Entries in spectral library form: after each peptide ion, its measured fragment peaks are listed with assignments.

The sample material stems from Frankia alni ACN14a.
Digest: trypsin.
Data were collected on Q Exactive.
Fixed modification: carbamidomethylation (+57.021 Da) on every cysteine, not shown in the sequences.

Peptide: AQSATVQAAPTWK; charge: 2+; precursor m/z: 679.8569
(101.072, 61)(immonium Q) (129.102, 78)(y1-H2O)
(130.065, 43) (130.087, 38)(y1-NH3)
(131.082, 54)(int SA-CO) (136.076, 87)
(147.113, 85)(y1) (155.082, 55)
(157.061, 38) (159.077, 61)(int SA)
(159.092, 71)(immonium W) (166.050, 107)
(172.108, 71)(a2) (175.119, 83)
(183.077, 460)(b2-NH3) (199.108, 39)(int PT)
(200.103, 753)(b2) (203.066, 58)
(242.114, 91)(int SAT-H2O) (252.098, 66)
(254.150, 43) (260.122, 60)(int SAT)
(269.124, 211)(b3-H2O) (270.104, 51)
(272.088, 43) (272.172, 65)
(287.135, 201)(b3) (297.118, 40)
(299.171, 39)(int VQA) (312.170, 37)
(313.151, 41) (313.185, 38)
(323.135, 69) (333.192, 207)(y2)
(340.161, 94)(b4-H2O) (341.184, 102)(int AAPT)
(353.146, 56) (367.176, 50)(int PTW-H2O)
(385.187, 37)(int PTW) (434.249, 41)
(452.215, 51) (469.242, 52)
(495.268, 39) (513.283, 136)(y4-H2O)
(522.268, 40) (531.293, 1000)(y4)
(540.282, 102)(b6-H2O) (558.289, 42)(b6)
(584.319, 38)(y5-H2O) (602.331, 253)(y5)
(611.313, 50) (673.367, 277)(y6)
(783.415, 68)(y7-H2O) (784.400, 195)(y7-NH3)
(801.426, 288)(y7) (900.493, 221)(y8)
(908.486, 49) (965.513, 43)
(1001.542, 252)(y9) (1052.560, 54)
(1072.577, 126)(y10) (1141.599, 39)(y11-H2O)
(1142.595, 40)(y11-H2O isotope) (1159.612, 398)(y11)
Est. probability: 99%

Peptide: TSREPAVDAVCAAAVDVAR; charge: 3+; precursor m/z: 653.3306
(136.076, 101) (143.118, 132)(int AV-CO)
(147.113, 97) (169.097, 84)(int PA)
(171.113, 98)(int AV) (175.119, 285)(y1)
(185.165, 608) (187.072, 76)(int DA)
(199.108, 83)(int EP-CO) (204.080, 109)(int CA-CO)
(213.160, 581) (215.102, 66)(int VD)
(226.154, 84) (227.102, 88)(int EP)
(232.075, 119)(int CA) (244.166, 451)
(261.161, 78) (286.140, 109)(int AVD)
(303.113, 128)(int CAA) (326.244, 240)
(345.224, 348)(y3) (419.242, 71)
(428.711, 296)(b8++) (430.230, 112)
(441.704, 67) (455.227, 82)(b9-H2O++)
(460.252, 244)(y4) (464.231, 338)(b9++)
(491.237, 104) (510.193, 106)
(513.765, 70)(b10++) (516.235, 91)
(545.257, 67) (547.777, 377)
(559.320, 338)(y5) (597.317, 84)
(616.291, 129) (626.399, 485)
(630.358, 620)(y6) (639.238, 102)
(642.320, 195)(b6) (690.357, 106)
(701.394, 787)(y7) (709.398, 115)
(738.303, 82) (741.388, 147)(b7)
(753.352, 217) (772.431, 670)(y8)
(805.383, 217) (828.405, 103)
(851.388, 149) (856.419, 548)(b8)
(864.382, 79) (882.395, 341)
(899.506, 136) (927.458, 833)(b9)
(932.462, 1000)(y9) (934.453, 201)
(981.464, 282) (998.526, 191)(a10)
(1026.523, 432)(b10) (1031.502, 180)
(1063.543, 181) (1094.549, 336)
Est. probability: 99%

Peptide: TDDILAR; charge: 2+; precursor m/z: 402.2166
(56.050, 24) (70.066, 119)
(72.082, 559) (74.061, 572)(a1)
(75.056, 73) (84.045, 125)
(84.081, 84) (86.097, 1000)(immonium L/I)
(101.071, 55) (112.087, 49)(immonium R-NH3)
(115.087, 36) (120.081, 124)
(129.066, 219) (129.102, 168)
(130.086, 49) (143.118, 80)
(145.061, 45) (145.097, 184)
(147.113, 69) (157.133, 24)(int LA-CO)
(158.093, 83)(y1-NH3) (169.061, 65)
(171.077, 459) (171.113, 39)
(173.056, 40) (173.092, 40)
(175.119, 485)(y1) (185.128, 49)(int LA)
(185.165, 830) (186.088, 87)
(187.087, 46) (189.087, 424)(a2)
(197.129, 44) (199.180, 24)
(201.123, 86) (213.160, 213)
(215.140, 25) (217.082, 383)(b2)
(219.150, 26) (229.128, 72)(y2-NH3)
(232.140, 46) (246.156, 234)(y2)
(254.150, 69) (282.146, 74)
(303.112, 49) (314.098, 74)(b3-H2O)
(332.109, 308)(b3) (342.210, 80)(y3-NH3)
(359.240, 507)(y3) (379.210, 87)
(399.188, 42) (431.208, 24)
(448.234, 46) (450.248, 118)
(450.766, 73) (472.324, 411)(y4)
(474.267, 68) (519.269, 88)
(521.283, 95) (531.314, 25)
(547.311, 43) (587.351, 521)(y5)
(590.308, 566) (702.379, 77)(y6)
Est. probability: 98%

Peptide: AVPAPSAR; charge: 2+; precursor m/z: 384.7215
(70.066, 431)(immonium P) (72.081, 168)(immonium V)
(84.045, 12) (86.097, 71)
(101.071, 10) (112.087, 31)(immonium R-NH3)
(113.072, 10) (115.086, 11)
(141.102, 515)(int PA-CO) (143.118, 508)(a2)
(167.056, 10) (169.097, 562)(int PA)
(169.133, 32)(int VP-CO) (171.113, 147)(b2)
(175.119, 124)(y1) (197.128, 14)(int VP)
(198.639, 35) (211.119, 76)
(215.624, 313)(y4++) (215.648, 10)
(216.246, 14) (225.042, 37)
(228.145, 14)(y2-H2O) (239.095, 23)
(251.143, 12)(y5++) (256.129, 11)(int APS)
(299.669, 400)(y6++) (308.862, 26)
(333.188, 40)(y3) (355.221, 13)
(364.732, 12) (412.231, 23)(y4-H2O)
(413.212, 59)(y4-NH3) (424.267, 39)
(430.241, 1000)(y4) (462.790, 101)
(470.285, 14) (498.308, 28)
(501.278, 200)(y5) (537.352, 13)
(581.312, 25) (598.332, 359)(y6)
Est. probability: 99%